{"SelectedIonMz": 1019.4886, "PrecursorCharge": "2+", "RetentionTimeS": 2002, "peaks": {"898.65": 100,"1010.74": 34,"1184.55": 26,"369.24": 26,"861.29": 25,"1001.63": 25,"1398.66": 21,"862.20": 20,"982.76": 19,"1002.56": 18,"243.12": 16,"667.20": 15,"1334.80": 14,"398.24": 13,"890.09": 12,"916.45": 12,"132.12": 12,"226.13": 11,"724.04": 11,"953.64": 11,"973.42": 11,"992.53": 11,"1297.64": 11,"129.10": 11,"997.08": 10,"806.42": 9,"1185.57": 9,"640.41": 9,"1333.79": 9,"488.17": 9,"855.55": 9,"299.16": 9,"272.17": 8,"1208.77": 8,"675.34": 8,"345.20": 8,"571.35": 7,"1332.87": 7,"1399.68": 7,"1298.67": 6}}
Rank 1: NQPSNVTLSSGFMAERDGK (confidence 0.90)
Modified residues: none; Theoretical neutral mass: 2036.9586 Da; Error: +2.0 ppm; Share of listed intensity explained: 49%; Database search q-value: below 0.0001; Organism: Mus musculus; Order not shown by the fragments: N1-Q2, P3-V6, S9-F12, A14-K19
Fragment matches:
y_6: 675.34
y_7: 806.42
y_11: 1184.55
y_12: 1297.64
y_13: 1398.66
y_17++: 898.65
b_2: 243.12
b_6: 640.41
y_1-H2O: 129.10
y_9-H2O: 992.53
b_2-NH3: 226.13
y_18-H2O++ or y_8: 953.64
p-H2O++: 1010.74
y_11 iso1: 1185.57
y_12 iso1: 1298.67
y_13 iso1: 1399.68

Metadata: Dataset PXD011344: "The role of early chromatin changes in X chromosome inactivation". The analysed material came from Mus musculus. The peptides result from digestion with trypsin. The fragmentation method was HCD, and the measurements were made on Orbitrap Fusion. Fragment tolerance: 0.5 m/z.